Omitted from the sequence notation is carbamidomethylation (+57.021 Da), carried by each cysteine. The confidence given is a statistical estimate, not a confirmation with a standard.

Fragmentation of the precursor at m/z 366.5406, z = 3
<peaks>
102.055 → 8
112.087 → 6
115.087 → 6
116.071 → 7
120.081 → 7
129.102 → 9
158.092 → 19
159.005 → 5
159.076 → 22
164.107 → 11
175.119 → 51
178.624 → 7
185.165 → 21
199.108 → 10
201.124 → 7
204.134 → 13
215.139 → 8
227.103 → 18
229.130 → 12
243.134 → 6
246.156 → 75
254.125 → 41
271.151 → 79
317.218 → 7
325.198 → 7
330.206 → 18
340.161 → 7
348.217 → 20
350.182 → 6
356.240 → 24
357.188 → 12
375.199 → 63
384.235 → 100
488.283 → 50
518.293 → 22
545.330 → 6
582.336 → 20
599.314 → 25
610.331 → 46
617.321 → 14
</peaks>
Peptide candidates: {"NRIPELEAR": "99%"}
Formula: C46H80N16O15; Calculated monoisotopic mass: 1096.5989 Da; Matched intensity: 77%; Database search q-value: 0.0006
Fragment annotation: 384.24 = b3+ | 271.15 = b2+ | 246.16 = y2+ | 375.20 = y3+ | 175.12 = y1+ | 488.28 = y4+ | 610.33 = b5+ | 254.13 = b2-NH3+ | 599.31 = y5-H2O+ | 356.24 = a3+ | 582.34 = a5+ | 158.09 = y1-NH3+ | 227.10 = int. PE | 617.32 = y5+ | 357.19 = y3-H2O+ | 229.13 = y2-NH3+ | 199.11 = int. PE-CO | 102.06 = Imm-E | 215.14 = int. EL-CO | 112.09 = Imm-R-NH3 | 243.13 = int. EL

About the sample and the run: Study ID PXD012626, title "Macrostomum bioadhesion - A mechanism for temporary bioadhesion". Sample from Macrostomum lignano. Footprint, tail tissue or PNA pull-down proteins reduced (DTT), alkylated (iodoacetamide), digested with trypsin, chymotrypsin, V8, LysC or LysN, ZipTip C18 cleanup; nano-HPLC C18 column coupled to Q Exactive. Recorded for this sample: strain: DV1. Digestion enzyme: trypsin. Fragmentation by HCD; spectra measured on Q Exactive.